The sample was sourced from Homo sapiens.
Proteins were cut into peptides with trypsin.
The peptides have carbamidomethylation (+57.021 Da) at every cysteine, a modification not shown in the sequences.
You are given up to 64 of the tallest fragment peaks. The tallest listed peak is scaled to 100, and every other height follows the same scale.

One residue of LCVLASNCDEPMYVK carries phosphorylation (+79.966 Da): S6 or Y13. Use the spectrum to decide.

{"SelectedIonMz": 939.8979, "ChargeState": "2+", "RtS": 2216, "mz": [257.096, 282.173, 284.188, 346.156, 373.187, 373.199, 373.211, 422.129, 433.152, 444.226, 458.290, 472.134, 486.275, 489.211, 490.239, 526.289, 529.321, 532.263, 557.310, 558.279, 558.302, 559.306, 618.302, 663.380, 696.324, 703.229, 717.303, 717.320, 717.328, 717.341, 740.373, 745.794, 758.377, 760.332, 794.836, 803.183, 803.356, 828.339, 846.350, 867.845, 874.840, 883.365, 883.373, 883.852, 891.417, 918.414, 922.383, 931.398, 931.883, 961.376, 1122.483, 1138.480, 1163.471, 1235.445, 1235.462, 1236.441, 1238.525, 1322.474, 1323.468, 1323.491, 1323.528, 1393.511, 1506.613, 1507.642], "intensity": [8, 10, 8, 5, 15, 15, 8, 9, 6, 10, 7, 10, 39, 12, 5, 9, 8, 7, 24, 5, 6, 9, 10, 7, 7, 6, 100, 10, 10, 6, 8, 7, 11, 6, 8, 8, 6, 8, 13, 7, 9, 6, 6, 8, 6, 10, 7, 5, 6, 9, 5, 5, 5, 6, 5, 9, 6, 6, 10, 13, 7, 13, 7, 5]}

The modification is on Y13: LCVLASNCDEPMY(ph)VK. Fits Y13, not S6: y3+ at 489.211, y5+ at 717.303 and y6+ at 846.350.

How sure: firm
Peak labels: 373.19 = b3+, 433.15 = int. ASNC, 444.23 = int. CVLA, 486.28 = b4+, 489.21 = y3+, 557.31 = b5+, 717.30 = y5+, 740.37 = b7-H2O+, 758.38 = b7+, 794.84 = y13-NH3++, 828.34 = y6-H2O+, 846.35 = y6+, 874.84 = y14-NH3++, 883.37 = y14++, 918.41 = b8+, 931.40 = precursor-NH3++, 961.38 = y7+, 1235.45 = y9+, 1322.47 = y10+, 1393.51 = y11+, 1506.61 = y12+